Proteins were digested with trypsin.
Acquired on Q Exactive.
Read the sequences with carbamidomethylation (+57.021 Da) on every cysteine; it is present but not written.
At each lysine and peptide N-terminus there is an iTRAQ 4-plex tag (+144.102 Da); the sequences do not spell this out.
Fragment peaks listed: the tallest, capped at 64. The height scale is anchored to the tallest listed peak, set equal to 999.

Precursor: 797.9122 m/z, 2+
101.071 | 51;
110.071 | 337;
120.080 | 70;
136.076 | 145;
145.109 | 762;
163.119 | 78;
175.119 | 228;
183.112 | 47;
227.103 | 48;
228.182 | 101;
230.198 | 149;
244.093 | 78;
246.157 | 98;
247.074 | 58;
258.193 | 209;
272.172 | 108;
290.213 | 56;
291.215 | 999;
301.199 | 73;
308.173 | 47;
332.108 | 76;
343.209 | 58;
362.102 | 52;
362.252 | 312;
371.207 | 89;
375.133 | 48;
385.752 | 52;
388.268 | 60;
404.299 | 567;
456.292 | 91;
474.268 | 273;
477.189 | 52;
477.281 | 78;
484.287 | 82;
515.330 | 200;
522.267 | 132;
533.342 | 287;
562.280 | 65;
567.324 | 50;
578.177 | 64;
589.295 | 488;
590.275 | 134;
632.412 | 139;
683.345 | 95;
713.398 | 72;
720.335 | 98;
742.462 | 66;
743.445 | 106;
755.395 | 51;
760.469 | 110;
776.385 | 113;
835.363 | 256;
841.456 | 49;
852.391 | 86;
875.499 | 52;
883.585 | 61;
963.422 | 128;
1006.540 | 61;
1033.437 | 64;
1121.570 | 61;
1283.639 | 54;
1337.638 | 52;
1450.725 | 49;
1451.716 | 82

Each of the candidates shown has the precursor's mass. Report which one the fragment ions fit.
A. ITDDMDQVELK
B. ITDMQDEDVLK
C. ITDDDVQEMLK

A; ITDDMDQVELK. Matched fragment ions of the b and y series: 15 for A, 6 for B and 8 for C.

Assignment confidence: secure
What each peak is: 101.07 imm. Q, 145.11 intact tag, 230.20 a1, 244.09 internal DQ, 247.07 internal DM, 258.19 b1, 291.22 y1, 332.11 internal TDD, 362.10 internal DDM, 375.13 internal MDQ, 404.30 y2, 474.27 b3, 515.33 y3-18, 533.34 y3, 589.30 b4, 632.41 y4, 720.34 b5, 742.46 y5-18, 743.45 y5-17, 760.47 y5, 835.36 b6, 875.50 y6, 963.42 b7, 1006.54 y7, 1121.57 y8, 1337.64 y10